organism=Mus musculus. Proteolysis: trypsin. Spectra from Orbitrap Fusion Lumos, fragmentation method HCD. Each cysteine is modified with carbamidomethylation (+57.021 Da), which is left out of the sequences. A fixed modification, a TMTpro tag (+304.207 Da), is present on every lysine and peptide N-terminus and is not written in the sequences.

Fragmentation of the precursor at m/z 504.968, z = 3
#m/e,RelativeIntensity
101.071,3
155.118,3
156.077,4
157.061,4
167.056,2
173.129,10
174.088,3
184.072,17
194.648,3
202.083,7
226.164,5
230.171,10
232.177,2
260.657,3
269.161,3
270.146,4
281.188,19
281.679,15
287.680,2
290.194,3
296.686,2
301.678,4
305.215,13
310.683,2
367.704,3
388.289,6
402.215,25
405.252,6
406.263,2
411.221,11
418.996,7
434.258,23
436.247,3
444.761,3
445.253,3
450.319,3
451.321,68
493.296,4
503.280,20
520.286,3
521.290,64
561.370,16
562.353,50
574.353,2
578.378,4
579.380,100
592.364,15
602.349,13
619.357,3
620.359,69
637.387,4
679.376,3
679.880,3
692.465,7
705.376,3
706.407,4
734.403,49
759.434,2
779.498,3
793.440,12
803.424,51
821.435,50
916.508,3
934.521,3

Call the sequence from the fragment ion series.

At charge 3+, a precursor m/z of 504.968 gives a neutral mass of 1511.882 Da.

Take water plus a proton (19.018) as the start and read the y series from the C-terminus:
y1 451.321: +432.303 = K(+304.21)
y2 579.380: +128.059 = Q
y3 692.465: +113.085 = L/I
y4 779.498: +87.033 = S
The gap from the last y ion to the whole peptide (MH+) is 733.39, which corresponds to residues left unassigned

b series, reading in from the N-terminus, initial value a proton (1.007):
b1 434.258: +433.251 = E with the terminal +304.21
b2 521.290: +87.032 = S
b3 620.359: +99.069 = V
b4 734.403: +114.044 = N
b5 821.435: +87.032 = S
b6 934.521: +113.086 = L/I
What remains between the final b ion and the whole peptide (MH+, less water)? 560.36 = perhaps K(+304.21) + Q (order unknown)

The sequence assigned to this spectrum is ESVNSIQK, and its computed mass is 1511.880 Da. The ladders do not distinguish L from I.

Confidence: very strong, 99%
What each peak is:
y1	451.32
y1(2+)	226.16
y2	579.38
y2(2+)	290.19
y3	692.47
y4	779.50
b1	434.26
b2	521.29
b3	620.36
b4	734.40
b5	821.44
b6	934.52
y2-H2O	561.37
y2-NH3	562.35
y2-NH3(2+)	281.68
b2-H2O	503.28
b3-H2O	602.35
b5-H2O	803.42
b6-H2O	916.51
a1	406.26
a2	493.30
a3	592.36
a4	706.41
a5	793.44
internal NS-CO	174.09
internal NS-H2O	184.07
internal NS	202.08
Q immonium	101.07
whole tag	305.22